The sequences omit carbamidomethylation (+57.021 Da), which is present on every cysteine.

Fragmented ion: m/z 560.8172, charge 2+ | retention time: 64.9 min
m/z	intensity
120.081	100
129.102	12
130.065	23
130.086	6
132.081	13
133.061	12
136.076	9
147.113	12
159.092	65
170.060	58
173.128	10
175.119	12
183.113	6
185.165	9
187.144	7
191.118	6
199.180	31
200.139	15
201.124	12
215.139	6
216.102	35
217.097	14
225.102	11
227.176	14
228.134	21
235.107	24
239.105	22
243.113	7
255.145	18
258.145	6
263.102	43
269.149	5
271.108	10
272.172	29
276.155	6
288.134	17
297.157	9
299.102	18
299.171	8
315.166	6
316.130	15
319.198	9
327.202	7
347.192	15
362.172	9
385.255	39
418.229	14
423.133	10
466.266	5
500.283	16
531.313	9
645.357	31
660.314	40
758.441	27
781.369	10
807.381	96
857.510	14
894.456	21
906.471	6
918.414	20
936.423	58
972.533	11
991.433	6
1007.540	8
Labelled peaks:
147.11: y1
319.20: y3
466.27: y4
781.37: y7
894.46: y8
1007.54: y9
227.18: b2
129.10: y1-H2O
130.09: y1-NH3
200.14: y2-H2O
201.12: y2-NH3
199.18: a2
120.08: imm(F)
First choice: ILLDEAFTAK
Chance of being right: 0.90
Modifications: none
Formula: C52H85N11O16
Calculated mass: 1119.6176 Da
Error: +2.0 ppm
Intensity explained: 20%
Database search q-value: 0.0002
Observed mass: 1119.620 Da
Termini: one end was not made by the enzyme
Residues whose order the peaks leave open: D4-A6, T8-A9

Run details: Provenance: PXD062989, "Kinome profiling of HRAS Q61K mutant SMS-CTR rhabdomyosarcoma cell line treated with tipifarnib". The sample is from Homo sapiens. The sample: strain: SMS-CTR; material: rhabdomyosarcoma cell line; genotype: HRAS Q61K mutant; extract: multiplexed kinase inhibitor bead enrichment. Digestion protease: trypsin. Note that the data were acquired on Q Exactive HF with HCD fragmentation.